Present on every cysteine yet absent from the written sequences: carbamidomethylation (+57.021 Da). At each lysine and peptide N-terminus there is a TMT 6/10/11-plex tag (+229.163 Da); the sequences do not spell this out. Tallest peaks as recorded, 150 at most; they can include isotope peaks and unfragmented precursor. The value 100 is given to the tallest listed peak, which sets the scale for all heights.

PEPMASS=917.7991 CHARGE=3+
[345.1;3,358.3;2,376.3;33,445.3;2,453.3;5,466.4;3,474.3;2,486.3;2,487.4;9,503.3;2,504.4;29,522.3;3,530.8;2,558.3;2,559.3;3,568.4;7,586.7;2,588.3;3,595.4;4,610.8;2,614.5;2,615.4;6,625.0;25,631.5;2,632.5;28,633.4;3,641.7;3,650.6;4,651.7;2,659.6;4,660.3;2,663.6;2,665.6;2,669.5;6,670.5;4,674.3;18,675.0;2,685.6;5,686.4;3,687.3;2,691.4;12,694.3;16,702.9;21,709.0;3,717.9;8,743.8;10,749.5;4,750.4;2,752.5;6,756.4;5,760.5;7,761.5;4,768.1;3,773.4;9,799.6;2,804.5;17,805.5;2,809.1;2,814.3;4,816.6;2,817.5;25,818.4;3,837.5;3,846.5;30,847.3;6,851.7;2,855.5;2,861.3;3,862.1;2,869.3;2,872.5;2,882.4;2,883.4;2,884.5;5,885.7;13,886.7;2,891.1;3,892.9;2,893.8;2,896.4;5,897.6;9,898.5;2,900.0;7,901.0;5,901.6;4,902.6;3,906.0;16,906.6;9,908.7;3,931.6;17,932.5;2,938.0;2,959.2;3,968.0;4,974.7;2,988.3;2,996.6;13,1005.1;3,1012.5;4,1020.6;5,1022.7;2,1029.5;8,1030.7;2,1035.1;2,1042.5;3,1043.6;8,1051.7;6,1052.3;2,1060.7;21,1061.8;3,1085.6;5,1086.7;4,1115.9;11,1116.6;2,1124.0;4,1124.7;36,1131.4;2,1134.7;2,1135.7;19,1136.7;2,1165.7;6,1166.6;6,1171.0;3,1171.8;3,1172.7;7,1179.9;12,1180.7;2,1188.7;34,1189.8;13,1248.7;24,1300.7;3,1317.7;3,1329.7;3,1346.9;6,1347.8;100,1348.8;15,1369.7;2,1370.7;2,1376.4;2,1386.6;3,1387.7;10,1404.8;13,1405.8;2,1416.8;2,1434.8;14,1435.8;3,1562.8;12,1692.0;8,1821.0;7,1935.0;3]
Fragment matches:
y1: 376.3
b2: 487.4
y2: 504.4
y3-H2O: 614.5
y3-NH3: 615.4
b9 2+: 625.0
y3: 632.5
y3 iso1: 633.4
b10 2+ or b4-NH3: 674.3
b4: 691.4
y10 2+: 702.9
b11 2+: 717.9
y11 2+: 752.5
y4: 760.5
y4 iso1: 761.5
y5-H2O: 799.6
b5: 804.5
b5 iso1: 805.5
y5: 817.5
y5 iso1: 818.4
b13 2+: 846.5
y6: 931.6
y6 iso1: 932.5
y15 2+: 974.7
b16 2+: 996.6
b7: 1020.6
y7-NH3: 1043.6
y7: 1060.7
y7 iso1: 1061.8
b18-H2O 2+: 1115.9
b18 2+: 1124.7
b8: 1135.7
b8 iso1: 1136.7
y8-NH3: 1172.7
b19-H2O 2+: 1179.9
b19 2+: 1188.7
b9: 1248.7
y9-NH3: 1300.7
b10: 1347.8
b10 iso1: 1348.8
y10-NH3: 1387.7
y10: 1404.8
y10 iso1: 1405.8
b11-H2O: 1416.8
b11: 1434.8
b11 iso1: 1435.8
b12: 1562.8
b13: 1692.0
b14: 1821.0
b15: 1935.0
Possible sequences:
  QEGFLTDDLVSQEENGQQQK (98%)
PTMs: only the fixed ones | Precursor error: -0.4 ppm | Protein: DNA polymerase lambda (POLL, Q9UGP5) | Observed mass: 2750.375 Da

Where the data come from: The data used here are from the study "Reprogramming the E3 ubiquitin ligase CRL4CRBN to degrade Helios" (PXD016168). This one is from Homo sapiens. Experimental condition: run type: fraction series; strain: Jurkat; material: cells; health: T-cell acute lymphoblastic leukemia cell line; time: 4 hours; tmt channels: vehicle (DMSO) x3, ALV1 1 µM, ALV2 1 µM; fraction: 18. The protease here was trypsin. Fragmentation: CID; instrument: Orbitrap Fusion Lumos. Fragments were measured at unit resolution, so match them within 0.5 m/z.